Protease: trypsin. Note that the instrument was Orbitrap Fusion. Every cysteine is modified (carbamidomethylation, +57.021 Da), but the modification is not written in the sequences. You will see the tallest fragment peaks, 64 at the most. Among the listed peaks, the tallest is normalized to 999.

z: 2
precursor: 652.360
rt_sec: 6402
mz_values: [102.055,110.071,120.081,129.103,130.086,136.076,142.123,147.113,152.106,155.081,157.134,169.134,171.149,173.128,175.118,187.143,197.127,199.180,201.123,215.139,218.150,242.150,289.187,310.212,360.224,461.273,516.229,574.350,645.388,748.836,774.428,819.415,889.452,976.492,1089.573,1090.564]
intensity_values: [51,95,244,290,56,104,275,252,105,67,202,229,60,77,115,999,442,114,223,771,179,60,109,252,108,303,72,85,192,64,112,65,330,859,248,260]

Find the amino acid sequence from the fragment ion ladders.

The precursor m/z of 652.360 at charge 2+ translates to a neutral mass of 1302.705 Da.

y ions, from the C-terminus, starting at water plus a proton (19.018):
y1 147.113: +128.095 = K
y2 218.150: +71.037 = A
y3 289.187: +71.037 = A
y4 360.224: +71.037 = A
y5 461.273: +101.049 = T
y6 574.350: +113.077 = L/I
y7 645.388: +71.038 = A
y8 774.428: +129.040 = E
y9 889.452: +115.024 = D
y10 976.492: +87.040 = S
y11 1089.573: +113.081 = L/I
Last y ion to whole peptide (MH+): 214.14 = a gap (could be L/I + T, in either order)

Result: <214.14>LSDEALTAAAK, incomplete where a mass is shown. L is written for L/I.

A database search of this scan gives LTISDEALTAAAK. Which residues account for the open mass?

LT weighs 214.132, for the gap of 214.14.
The peptide's calculated mass is 1302.703 Da.

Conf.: almost certain
Assigned peaks:
147.113	y1
218.150	y2
289.187	y3
360.224	y4
461.273	y5
574.350	y6
645.388	y7
774.428	y8
889.452	y9
976.492	y10
1089.573	y11
215.139	b2
129.103	y1-H2O
130.086	y1-NH3
201.123	y2-NH3
197.127	b2-H2O
310.212	b3-H2O
187.143	a2
102.055	E immonium